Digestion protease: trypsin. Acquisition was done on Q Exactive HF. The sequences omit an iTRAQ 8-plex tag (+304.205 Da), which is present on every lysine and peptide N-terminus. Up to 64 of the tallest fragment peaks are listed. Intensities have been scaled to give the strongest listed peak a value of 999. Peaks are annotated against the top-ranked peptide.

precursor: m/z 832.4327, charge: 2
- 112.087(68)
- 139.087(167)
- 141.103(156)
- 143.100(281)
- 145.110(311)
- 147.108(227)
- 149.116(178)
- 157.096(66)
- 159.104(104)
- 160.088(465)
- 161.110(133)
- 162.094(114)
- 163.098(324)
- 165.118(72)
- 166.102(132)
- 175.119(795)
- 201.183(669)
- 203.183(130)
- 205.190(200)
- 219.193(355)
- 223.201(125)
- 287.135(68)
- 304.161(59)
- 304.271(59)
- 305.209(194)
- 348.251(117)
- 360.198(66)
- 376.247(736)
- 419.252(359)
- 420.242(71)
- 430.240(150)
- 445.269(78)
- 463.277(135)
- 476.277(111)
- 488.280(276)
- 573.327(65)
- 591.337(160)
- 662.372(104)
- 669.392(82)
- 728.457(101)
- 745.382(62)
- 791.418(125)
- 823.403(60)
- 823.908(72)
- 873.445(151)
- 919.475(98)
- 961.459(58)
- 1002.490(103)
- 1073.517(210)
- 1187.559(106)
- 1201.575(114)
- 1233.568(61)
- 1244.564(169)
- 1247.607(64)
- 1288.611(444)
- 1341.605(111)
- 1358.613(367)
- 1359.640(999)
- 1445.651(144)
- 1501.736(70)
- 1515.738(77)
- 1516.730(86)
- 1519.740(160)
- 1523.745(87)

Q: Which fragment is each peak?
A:
112.09 R-17 immonium
175.12 y1
287.14 y2-17
304.16 y2
305.21 whole tag
348.25 a1
376.25 b1
445.27 b2-18
463.28 b2
488.28 y4
573.33 b3-18
591.34 b3
662.37 b4
745.38 y6
791.42 b5
823.91 p-17^2
873.45 y7
919.48 b6
1002.49 y8
1073.52 y9
1201.58 y10
1247.61 b9
1288.61 y11

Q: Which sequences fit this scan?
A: ASQAEQQEALER
Probability correct: 0.99

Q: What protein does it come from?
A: Translocated promoter region a, nuclear basket protein (A0A3Q1GEV0), residues 971 to 982; it is shared, with other genes numbering 1.

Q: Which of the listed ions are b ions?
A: b1, b2, b3, b4, b5, b6 and b9.